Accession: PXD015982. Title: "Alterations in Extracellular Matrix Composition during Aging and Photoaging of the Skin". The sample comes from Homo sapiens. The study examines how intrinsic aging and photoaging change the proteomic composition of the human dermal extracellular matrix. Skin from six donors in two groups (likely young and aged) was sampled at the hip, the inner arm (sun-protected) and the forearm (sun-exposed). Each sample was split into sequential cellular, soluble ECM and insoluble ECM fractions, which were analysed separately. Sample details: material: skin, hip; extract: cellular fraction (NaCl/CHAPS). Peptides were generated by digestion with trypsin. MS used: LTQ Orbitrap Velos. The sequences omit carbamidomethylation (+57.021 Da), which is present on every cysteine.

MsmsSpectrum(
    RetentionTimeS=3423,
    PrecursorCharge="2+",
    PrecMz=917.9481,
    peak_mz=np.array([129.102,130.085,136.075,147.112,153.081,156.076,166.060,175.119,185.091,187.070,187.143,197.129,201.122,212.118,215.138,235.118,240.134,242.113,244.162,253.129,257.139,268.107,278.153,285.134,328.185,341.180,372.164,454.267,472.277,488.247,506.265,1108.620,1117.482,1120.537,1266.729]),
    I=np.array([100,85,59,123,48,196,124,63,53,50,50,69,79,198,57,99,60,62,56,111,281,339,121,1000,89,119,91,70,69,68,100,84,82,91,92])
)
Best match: FHSETLTEGDLVDLMK, 90%
Mods: none
Elemental formula: C80H127N19O28S
Backbone bonds with an ion: 7 of 15
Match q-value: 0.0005
Organism: Homo sapiens
Fragment assignments: 147.112 (y1); 278.153 (y2); 506.265 (y4); 1120.537 (y10); 285.134 (b2); 372.164 (b3); 1117.482 (b10); 129.102 (y1-H2O); 130.085 (y1-NH3); 488.247 (y4-H2O); 257.139 (a2); 187.070 (internal EG); 187.143 (internal TL-CO); 197.129 (internal TL-H2O); 215.138 (internal TL); 328.185 (internal DLV)